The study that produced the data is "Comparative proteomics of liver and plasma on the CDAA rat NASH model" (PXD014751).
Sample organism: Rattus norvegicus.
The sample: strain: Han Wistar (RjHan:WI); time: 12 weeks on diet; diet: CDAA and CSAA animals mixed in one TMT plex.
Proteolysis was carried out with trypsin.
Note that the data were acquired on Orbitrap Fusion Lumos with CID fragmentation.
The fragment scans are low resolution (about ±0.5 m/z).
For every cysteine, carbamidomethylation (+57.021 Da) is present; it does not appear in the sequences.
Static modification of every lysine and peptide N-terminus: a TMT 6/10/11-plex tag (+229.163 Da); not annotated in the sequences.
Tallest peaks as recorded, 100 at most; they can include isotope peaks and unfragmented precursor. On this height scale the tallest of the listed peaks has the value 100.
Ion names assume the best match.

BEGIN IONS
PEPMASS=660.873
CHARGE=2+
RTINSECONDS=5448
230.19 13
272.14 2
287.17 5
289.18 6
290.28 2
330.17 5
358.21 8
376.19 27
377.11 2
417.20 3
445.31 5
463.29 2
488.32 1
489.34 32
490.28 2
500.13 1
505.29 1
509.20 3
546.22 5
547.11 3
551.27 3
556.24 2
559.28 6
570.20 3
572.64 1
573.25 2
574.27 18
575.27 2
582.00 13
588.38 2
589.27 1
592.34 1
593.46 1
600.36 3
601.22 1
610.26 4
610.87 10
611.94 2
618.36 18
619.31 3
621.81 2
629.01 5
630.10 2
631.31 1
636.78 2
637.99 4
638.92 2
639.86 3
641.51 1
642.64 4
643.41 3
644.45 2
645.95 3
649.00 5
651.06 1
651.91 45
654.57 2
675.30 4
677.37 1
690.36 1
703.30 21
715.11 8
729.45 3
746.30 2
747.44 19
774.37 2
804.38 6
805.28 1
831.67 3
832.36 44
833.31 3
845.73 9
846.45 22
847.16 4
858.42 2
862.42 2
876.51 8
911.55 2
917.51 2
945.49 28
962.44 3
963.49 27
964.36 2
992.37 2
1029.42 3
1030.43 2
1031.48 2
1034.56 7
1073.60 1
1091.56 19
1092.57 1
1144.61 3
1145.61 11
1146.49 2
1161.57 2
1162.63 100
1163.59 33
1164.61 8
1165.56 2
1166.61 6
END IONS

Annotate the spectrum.
376.19 (y(1)+); 489.34 (y(2)+); 618.36 (y(3)+); 747.44 (y(4)+); 876.51 (y(5)+); 963.49 (y(6)+); 1034.56 (y(7)+); 287.17 (b(1)+); 358.21 (b(2)+); 445.31 (b(3)+); 574.27 (b(4)+); 703.30 (b(5)+); 832.36 (b(6)+); 945.49 (b(7)+); 600.36 (y(3)-H2O+); 729.45 (y(4)-H2O+); 858.42 (y(5)-H2O+); 330.17 (a(2)+); 417.20 (a(3)+); 675.30 (a(5)+); 804.38 (a(6)+); 917.51 (a(7)+); 651.91 (prec-H2O++); 377.11 (y(1)+ isotope); 490.28 (y(2)+ isotope); 575.27 (b(4)+ isotope); 601.22 (y(3)-H2O+ isotope); 619.31 (y(3)+ isotope); 833.31 (b(6)+ isotope); 964.36 (y(6)+ isotope)

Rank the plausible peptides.
GASEEEIK, firm

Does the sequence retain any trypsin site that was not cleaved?
No site was missed.

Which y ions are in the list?
y1, y2, y3, y4, y5, y6 and y7.

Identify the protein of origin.
Liver carboxylesterase B-1 (Q63010), residues 482 to 489 (other genes whose proteins hold it: 3).